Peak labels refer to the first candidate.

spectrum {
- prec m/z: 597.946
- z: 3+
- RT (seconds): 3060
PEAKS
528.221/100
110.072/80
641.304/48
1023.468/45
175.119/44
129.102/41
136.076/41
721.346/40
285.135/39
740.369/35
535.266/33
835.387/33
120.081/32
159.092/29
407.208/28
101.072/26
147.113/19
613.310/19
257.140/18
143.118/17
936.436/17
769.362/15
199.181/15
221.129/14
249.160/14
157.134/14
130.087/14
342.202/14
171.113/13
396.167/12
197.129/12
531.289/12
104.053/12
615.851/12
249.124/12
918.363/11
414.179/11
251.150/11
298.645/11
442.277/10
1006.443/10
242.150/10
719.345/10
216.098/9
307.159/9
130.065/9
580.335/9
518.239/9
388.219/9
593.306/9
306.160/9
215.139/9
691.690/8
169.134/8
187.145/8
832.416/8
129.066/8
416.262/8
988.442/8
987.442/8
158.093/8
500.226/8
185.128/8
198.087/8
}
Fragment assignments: 175.119 y1, 306.160 y2, 407.208 y3, 535.266 y4, 721.346 y5, 835.387 y6, 936.436 y7, 1023.468 y8, 285.135 b2, 414.179 b3, 528.221 b4, 641.304 b5, 769.362 b6, 158.093 y1-NH3, 518.239 y4-NH3, 1006.443 y8-NH3, 396.167 b3-H2O, 257.140 a2, 500.226 a4, 613.310 a5, 198.087 QS-H2O internal, 216.098 QS internal, 242.150 IQ internal, 101.072 imm. Q, 104.053 imm. M, 110.072 imm. H, 120.081 imm. F, 159.092 imm. W
Likeliest peptide: HFENIQSTNWQTMR
Est. probability: 0.99
Modified residues: none
Molecular formula: C77H114N24O24S
Protein: Glutamate--cysteine ligase catalytic subunit (GCLC, P48506)
Location: 397-410
Taxon: Homo sapiens
Residues whose order the peaks leave open: H1-F2

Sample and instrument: The sample was sourced from Homo sapiens. Sample conditions: material: bladder tissue; method: LC-MS/MS, Q Exactive HF. The fragmentation method was HCD.